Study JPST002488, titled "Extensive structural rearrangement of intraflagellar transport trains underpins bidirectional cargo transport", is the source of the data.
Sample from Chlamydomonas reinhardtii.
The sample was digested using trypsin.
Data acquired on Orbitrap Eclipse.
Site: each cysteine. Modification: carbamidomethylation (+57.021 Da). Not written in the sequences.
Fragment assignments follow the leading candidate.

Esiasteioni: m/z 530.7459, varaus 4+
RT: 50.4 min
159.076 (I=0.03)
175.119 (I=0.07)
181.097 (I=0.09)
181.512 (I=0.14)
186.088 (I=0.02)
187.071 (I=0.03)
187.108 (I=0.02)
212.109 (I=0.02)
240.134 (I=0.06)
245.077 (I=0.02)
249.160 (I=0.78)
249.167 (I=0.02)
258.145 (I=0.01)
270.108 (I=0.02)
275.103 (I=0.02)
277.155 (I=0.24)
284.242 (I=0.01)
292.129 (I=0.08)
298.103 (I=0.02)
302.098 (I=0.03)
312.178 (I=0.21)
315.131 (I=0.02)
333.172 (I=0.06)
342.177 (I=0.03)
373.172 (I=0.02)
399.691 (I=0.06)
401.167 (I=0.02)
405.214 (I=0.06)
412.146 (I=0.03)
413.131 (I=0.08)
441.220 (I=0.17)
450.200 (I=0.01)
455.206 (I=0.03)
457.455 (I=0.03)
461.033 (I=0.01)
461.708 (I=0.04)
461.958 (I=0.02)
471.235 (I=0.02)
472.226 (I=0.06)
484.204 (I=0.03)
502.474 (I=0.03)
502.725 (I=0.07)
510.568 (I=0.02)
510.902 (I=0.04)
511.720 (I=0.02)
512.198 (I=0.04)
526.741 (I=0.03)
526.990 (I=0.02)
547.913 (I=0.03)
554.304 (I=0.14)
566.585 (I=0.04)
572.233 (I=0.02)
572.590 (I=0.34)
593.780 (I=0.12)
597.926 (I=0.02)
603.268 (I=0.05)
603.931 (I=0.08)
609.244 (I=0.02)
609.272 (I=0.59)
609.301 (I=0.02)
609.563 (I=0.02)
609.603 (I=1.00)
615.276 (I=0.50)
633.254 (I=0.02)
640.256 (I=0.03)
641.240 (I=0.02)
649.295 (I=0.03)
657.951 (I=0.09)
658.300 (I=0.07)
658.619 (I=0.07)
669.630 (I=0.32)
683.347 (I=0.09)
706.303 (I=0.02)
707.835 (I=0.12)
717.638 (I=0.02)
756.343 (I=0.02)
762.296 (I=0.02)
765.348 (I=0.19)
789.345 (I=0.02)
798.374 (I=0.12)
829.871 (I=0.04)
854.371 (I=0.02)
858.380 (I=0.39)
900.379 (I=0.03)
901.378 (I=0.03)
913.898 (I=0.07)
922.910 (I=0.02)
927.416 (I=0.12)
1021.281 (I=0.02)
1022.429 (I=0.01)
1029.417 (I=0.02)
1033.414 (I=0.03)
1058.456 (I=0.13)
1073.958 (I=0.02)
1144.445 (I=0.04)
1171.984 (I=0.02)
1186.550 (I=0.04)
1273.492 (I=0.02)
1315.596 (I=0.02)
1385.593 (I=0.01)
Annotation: [(175.119, "y1 +R"), (312.178, "y2 +H"), (441.220, "y3 +E"), (554.304, "y4 +L"), (683.347, "y5 +E"), (342.177, "y5(2+)"), (798.374, "y6 +D"), (399.691, "y6(2+)"), (927.416, "y7 +E"), (1058.456, "y8 +M"), (1186.550, "y9 +K"), (593.780, "y9(2+)"), (1315.596, "y10 +E"), (658.300, "y10(2+)"), (707.835, "y11(2+) +V"), (472.226, "y11(3+)"), (765.348, "y12(2+) +D"), (510.568, "y12(3+)"), (829.871, "y13(2+) +E"), (858.380, "y14(2+) +G"), (572.590, "y14(3+)"), (615.276, "y15(3+) +Q"), (461.708, "y15(4+)"), (669.630, "y16(3+) +Y"), (502.474, "y16(4+)"), (277.155, "b2 +LY"), (405.214, "b3 +Q"), (706.303, "b6 +GED"), (212.109, "y3-H2O(2+)"), (333.172, "y5-H2O(2+)"), (455.206, "y7-H2O(2+)"), (756.343, "y12-H2O(2+)"), (913.898, "y15-NH3(2+)"), (249.160, "a2"), (159.076, "internal-GE-CO"), (186.088, "internal-QG"), (187.071, "internal-GE"), (240.134, "internal-EK-H2O"), (245.077, "internal-ED"), (258.145, "internal-EK"), (292.129, "internal-YQ"), (302.098, "internal-GED"), (315.131, "internal-QGE"), (401.167, "internal-GEDV"), (461.958, "y15(4+) 13C")]
Suggested sequence: LYQGEDVEKMEDELEHR [confident]
Elemental formula: C89H138N24O34S
Matched intensity: 61%
Cleavages seen: 16 of 16
Protein match: MIR domain-containing protein (CHLRE_16g665450v5, A0A2K3CTW4)
Protein positions: 2642-2658
Protein's organism: Chlamydomonas reinhardtii
Measured neutral mass: 2118.954 Da